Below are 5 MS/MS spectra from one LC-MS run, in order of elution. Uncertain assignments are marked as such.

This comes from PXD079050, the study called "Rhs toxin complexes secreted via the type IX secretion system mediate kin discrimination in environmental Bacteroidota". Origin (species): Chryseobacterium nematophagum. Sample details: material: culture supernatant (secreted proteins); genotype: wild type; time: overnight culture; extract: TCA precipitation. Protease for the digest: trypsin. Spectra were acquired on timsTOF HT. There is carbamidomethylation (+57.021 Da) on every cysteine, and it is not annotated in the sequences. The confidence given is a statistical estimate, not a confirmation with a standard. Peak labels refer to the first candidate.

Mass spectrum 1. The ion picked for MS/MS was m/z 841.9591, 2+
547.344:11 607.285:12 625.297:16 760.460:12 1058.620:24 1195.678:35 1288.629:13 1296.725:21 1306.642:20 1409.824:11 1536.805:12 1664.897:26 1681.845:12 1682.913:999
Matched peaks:
547.344	y_5
760.460	y_7 +NV
1058.620	y_10 +GQI
1195.678	y_11 +H
1296.725	y_12 +T
1409.824	y_13 +I
625.297	b_6
1536.805	b_15
607.285	b_6-H2O
1306.642	b_13-H2O
1682.913	prec
Shortlist:
1. SGEITHGQINVSTLVK [fairly confident, 90%]
Mass error: +2.2 ppm
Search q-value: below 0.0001

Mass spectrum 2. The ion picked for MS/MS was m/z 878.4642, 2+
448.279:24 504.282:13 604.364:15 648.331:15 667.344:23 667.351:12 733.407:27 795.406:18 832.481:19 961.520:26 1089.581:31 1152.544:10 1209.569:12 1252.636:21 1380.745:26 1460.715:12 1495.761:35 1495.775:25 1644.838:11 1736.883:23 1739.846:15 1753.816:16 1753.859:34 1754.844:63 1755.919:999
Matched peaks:
448.279	y_4
604.364	y_6 +GV
733.407	y_7 +E
832.481	y_8 +V
961.520	y_9 +E
1089.581	y_10 +Q
1252.636	y_11 +Y
1380.745	y_12 +K
1495.761	y_13 +D
504.282	b_4
667.344	b_5 +Y
795.406	b_6 +Q
1152.544	b_9 +EVE
1209.569	b_10 +G
1755.919	prec
Shortlist:
1. IFDKYQEVEGVTSIK [confident, 99%]
Mass error: +2.7 ppm
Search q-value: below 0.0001

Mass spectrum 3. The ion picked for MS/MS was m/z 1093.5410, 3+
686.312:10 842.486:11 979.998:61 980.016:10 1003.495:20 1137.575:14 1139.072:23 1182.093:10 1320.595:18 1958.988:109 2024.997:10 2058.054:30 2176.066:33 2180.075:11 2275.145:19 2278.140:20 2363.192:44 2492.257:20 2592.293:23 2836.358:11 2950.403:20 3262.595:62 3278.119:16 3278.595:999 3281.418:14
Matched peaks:
1958.988	y_18
979.998	y_18²⁺
2058.054	y_19 +V
2363.192	y_22 +SFA
1182.093	y_22²⁺
2492.257	y_23 +E
2836.358	y_26 +DQT
2950.403	y_27 +N
686.312	b_6
1320.595	b_12
3278.595	prec
Shortlist:
1. TNINDQTESFAVPAECNLSQLATDEVKGVK [tentative, 60%]

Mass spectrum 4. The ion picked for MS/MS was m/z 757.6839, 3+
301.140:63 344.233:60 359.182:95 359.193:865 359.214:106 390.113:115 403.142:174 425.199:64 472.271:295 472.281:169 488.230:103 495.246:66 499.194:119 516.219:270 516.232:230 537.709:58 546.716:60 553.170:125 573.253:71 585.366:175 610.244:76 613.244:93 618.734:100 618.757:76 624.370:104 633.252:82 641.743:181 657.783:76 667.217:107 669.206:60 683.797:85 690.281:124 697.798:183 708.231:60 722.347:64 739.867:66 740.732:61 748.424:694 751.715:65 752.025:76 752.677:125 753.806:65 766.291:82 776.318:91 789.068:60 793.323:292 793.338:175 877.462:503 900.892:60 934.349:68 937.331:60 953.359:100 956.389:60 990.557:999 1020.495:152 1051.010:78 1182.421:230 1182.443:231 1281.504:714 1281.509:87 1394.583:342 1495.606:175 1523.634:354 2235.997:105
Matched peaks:
359.193	y_3 +PDK
472.281	y_4 +L
585.366	y_5 +L
748.424	y_6 +Y
877.462	y_7 +E
990.557	y_8 +L
739.867	y_12²⁺
1020.495	y_18²⁺
403.142	b_4
516.219	b_5 +I
573.253	b_6 +G
793.323	b_8 +GY
953.359	b_9 +C
1182.421	b_11 +DN
1281.504	b_12 +V
1394.583	b_13 +L
1523.634	b_14 +E
499.194	b_5-NH3
613.244	b_7-NH3
776.318	b_8-NH3
488.230	a_5
390.113	internal-CDN
553.170	internal-YCDN
Shortlist:
1. CANGIGGYCDNVLEYLLPDK [confident, 99%]
Mass error: -2.1 ppm
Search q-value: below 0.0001

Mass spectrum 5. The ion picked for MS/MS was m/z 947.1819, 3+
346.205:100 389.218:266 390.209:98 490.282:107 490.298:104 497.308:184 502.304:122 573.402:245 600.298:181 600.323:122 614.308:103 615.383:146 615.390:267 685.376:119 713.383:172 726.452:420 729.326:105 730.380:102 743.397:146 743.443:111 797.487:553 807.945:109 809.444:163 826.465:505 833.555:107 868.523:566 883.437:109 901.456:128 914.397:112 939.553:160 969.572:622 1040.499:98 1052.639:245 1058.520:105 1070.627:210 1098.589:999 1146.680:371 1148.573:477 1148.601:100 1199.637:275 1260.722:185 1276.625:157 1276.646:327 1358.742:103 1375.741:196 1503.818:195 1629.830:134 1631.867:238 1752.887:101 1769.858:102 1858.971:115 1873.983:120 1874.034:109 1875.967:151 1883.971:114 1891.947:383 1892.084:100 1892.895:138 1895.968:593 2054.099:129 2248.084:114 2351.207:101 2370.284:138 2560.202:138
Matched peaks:
346.205	y_4
726.452	y_8
797.487	y_9 +A
868.523	y_10 +A
969.572	y_11 +T
1070.627	y_12 +T
1358.742	y_15 +SSN
614.308	b_6
713.383	b_7 +V
826.465	b_8 +L
939.553	b_9 +I
1052.639	b_10 +L
1769.858	y_18-H2O
1883.971	y_19-NH3
809.444	b_8-NH3
1752.887	b_16-NH3
Shortlist:
1. IINASDVLILNWESSNTTAAPAVLAAGK [fairly confident, 90%]
Mass error: +3.9 ppm
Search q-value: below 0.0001